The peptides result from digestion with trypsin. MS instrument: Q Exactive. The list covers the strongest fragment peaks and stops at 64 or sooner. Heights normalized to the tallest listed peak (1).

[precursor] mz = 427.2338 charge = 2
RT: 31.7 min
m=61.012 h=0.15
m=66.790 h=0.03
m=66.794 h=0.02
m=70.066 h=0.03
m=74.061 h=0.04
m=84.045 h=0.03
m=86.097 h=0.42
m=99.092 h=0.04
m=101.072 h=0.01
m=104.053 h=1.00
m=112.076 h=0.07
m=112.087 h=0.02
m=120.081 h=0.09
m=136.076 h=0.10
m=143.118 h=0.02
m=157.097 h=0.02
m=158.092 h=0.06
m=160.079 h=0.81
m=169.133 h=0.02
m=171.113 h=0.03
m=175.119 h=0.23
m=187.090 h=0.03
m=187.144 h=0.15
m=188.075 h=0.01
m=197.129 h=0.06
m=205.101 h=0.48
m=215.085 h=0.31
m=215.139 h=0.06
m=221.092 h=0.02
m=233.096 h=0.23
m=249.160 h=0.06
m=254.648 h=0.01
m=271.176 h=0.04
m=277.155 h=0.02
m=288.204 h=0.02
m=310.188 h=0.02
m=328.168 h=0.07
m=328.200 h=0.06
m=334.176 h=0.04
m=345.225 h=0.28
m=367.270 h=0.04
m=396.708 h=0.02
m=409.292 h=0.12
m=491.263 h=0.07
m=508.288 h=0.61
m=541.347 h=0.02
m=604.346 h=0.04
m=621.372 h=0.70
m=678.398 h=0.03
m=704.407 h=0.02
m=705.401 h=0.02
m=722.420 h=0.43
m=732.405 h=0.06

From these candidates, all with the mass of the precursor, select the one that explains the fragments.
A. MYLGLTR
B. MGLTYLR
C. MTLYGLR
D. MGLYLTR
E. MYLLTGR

Candidate C: MTLYGLR.

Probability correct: 0.99
Peak annotations: immonium T 74.061, immonium L/I 86.097, immonium M 104.053, immonium R-NH3 112.087, immonium Y 136.076, internal GL-CO 143.118, y1-NH3 158.092, internal GL 171.113, y1 175.119, internal TL-CO 187.144, internal TL-H2O 197.129, a2 205.101, b2-H2O 215.085, internal TL 215.139, internal YG 221.092, b2 233.096, internal LY-CO 249.160, y4 2+ 254.648, y2-NH3 271.176, internal LY 277.155, y2 288.204, b3-H2O 328.168, y3-NH3 328.200, internal LYG 334.176, y3 345.225, y4-NH3 491.263, y4 508.288, y5-NH3 604.346, y5 621.372, y6-H2O 704.407, y6 722.420